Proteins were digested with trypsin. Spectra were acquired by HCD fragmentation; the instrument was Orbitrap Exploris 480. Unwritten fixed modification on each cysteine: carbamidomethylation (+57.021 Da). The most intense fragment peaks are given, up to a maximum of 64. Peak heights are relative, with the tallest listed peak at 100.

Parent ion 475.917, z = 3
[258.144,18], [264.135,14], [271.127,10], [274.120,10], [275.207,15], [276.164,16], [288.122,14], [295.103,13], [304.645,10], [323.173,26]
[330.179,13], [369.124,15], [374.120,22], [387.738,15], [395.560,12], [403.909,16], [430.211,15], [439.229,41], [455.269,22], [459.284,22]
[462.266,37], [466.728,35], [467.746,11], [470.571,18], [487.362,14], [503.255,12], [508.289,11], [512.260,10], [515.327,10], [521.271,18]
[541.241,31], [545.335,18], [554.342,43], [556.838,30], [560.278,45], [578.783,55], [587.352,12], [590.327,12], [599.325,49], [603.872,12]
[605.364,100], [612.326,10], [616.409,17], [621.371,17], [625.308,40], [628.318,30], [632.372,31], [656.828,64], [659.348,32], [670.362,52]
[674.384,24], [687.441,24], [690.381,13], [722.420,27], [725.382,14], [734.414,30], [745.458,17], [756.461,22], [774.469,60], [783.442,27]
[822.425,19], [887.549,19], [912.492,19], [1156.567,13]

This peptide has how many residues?
It has 13 residues.

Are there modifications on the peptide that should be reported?
No reportable modification.

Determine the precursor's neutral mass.
Taking the proton mass 1.00728 off the m/z and then multiplying by 3 gives 1424.729 Da.

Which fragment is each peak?
y4+ at 462.266 | y5+ at 599.325 | y6+ at 670.362 | y7+ at 783.442 | y8+ at 912.492 | y9++ at 521.271 | y10+ at 1156.567 | y10++ at 578.783 | y11++ at 628.318 | y12++ at 656.828 | y9-H2O++ at 512.260 | internal DEE at 374.120

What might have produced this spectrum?
LGVDEELAHSSIR, 0.99

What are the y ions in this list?
y4, y5, y6, y7, y8, y9, y10, y11 and y12.

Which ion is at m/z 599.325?
m/z 599.325 corresponds to y5+, i.e. the last 5 residues (HSSIR), charge 1+.

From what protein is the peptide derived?
Cysteine desulfurase IscS (iscS, A0AAE6G317), residues 392 to 404.

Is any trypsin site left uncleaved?
None.